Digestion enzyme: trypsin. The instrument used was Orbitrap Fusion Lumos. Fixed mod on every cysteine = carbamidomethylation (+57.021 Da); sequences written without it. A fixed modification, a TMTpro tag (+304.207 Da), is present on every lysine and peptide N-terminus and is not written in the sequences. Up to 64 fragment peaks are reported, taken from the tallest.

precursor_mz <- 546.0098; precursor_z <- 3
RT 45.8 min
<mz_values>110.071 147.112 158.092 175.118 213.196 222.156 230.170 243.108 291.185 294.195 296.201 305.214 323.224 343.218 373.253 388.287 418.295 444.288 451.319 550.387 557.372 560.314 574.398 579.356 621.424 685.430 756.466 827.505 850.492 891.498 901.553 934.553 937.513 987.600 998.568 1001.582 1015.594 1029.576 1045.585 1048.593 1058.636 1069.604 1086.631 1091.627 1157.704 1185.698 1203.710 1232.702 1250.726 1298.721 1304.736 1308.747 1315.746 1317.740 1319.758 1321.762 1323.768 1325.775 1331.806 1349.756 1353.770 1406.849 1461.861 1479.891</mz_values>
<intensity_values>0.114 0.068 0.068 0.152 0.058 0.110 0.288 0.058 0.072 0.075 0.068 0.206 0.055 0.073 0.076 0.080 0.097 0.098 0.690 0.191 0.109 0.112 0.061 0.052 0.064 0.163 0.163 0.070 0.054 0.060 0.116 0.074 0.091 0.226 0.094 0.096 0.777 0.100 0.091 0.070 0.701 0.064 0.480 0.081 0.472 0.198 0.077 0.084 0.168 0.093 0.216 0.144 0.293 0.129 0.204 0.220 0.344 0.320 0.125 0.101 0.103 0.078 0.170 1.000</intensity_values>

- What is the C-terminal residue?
  K, lysine.

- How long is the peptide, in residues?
  10 amino acid residues.

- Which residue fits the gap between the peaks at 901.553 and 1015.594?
  Observed difference: 114.041. Matching residue: asparagine (N). Residue mass: 114.043.

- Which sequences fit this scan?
  RLQAAGNAVK, 99%

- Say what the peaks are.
  1015.59 is b7+, 1058.64 is a8+, 451.32 is y1+, 1086.63 is b8+, 1157.70 is a9+, 987.60 is a7+, 305.21 is tag ion, 1185.70 is b9+, 550.39 is y2+, 756.47 is b4-NH3+, 685.43 is b3-NH3+, 901.55 is b6+, 557.37 is b2-NH3+, 998.57 is b7-NH3+, 1045.59 is y8-NH3+, 343.22 is b3-NH3++, 827.51 is b5-NH3+, 1069.60 is b8-NH3+, 621.42 is y3+, 574.40 is b2+, 243.11 is internal AGN

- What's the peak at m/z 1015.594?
  Ion: b7+. m/z: 1015.594. Corresponds to the first 7 residues (RLQAAGN), charge 1+.

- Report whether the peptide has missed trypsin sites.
  1 missed: after R1.

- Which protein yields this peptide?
  Talin-1 (Tln1, P26039), residues 2455 to 2464; the same sequence is also encoded elsewhere (other genes: 1).